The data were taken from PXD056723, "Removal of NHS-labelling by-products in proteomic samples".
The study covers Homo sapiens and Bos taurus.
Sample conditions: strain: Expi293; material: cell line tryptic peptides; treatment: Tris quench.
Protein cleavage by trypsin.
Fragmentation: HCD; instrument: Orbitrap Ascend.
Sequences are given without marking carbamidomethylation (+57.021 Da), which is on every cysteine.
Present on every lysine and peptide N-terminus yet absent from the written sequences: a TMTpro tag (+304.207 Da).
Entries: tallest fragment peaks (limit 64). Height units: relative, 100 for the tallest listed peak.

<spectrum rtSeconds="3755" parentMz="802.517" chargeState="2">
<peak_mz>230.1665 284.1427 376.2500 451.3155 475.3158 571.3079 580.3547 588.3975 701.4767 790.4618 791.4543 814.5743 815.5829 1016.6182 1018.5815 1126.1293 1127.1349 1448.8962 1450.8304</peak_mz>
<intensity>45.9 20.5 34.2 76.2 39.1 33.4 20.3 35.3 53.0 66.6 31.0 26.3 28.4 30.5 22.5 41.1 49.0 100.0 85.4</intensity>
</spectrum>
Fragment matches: 376.2500 -> b1+, 451.3155 -> y1+, 475.3158 -> b2+, 588.3975 -> b3+, 701.4767 -> b4+, 790.4618 -> y5+, 814.5743 -> b5+, 1016.6182 -> y7+
Peptide: AVILIGGPQK
Estimated confidence: secure
Calculated mass: 1603.0318 Da | Intensity explained: 43% | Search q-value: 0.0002 | Observed mass: 1603.019 Da | Order not shown by the fragments: G6-Q9